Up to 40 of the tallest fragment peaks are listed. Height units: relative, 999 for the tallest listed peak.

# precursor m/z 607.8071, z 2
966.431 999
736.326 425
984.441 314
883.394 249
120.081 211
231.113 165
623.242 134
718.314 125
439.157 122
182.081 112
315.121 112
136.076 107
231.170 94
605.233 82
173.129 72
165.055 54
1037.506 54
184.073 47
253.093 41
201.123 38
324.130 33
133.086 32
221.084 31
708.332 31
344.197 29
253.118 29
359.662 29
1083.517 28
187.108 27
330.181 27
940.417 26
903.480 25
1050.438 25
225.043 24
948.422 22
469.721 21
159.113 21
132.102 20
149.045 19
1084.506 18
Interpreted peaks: y1 at 132.102 | y2 at 231.170 | b2 at 253.093 | b3 at 324.130 | b4 at 439.157 | b6 at 623.242 | b7 at 736.326 | b8 at 883.394 | b9 at 984.441 | b10 at 1083.517 | b6-H2O at 605.233 | b7-H2O at 718.314 | b7-H2O++ at 359.662 | b9-H2O at 966.431 | a7 at 708.332 | int SI-CO at 173.129 | int SI at 201.123 | imm F at 120.081
Candidate sequences:
1. DHADPSIFTVL: confident
PTMs: none
Explained intensity: 75%
Source protein: Homogentisate 1,2-dioxygenase (HGD, Q93099)
Location: 291-301
Order not shown by the fragments: D1-H2, P5-S6

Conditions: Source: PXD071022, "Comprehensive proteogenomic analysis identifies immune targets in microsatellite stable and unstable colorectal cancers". The sample was taken from Homo sapiens. Conditions of this sample: material: primary tumor tissue (colon); clinical group: colorectal adenocarcinoma; extract: HLA class I peptides (W6/32 immunoprecipitation). Measurement was carried out with no protease digestion. Instrument | Orbitrap Ascend.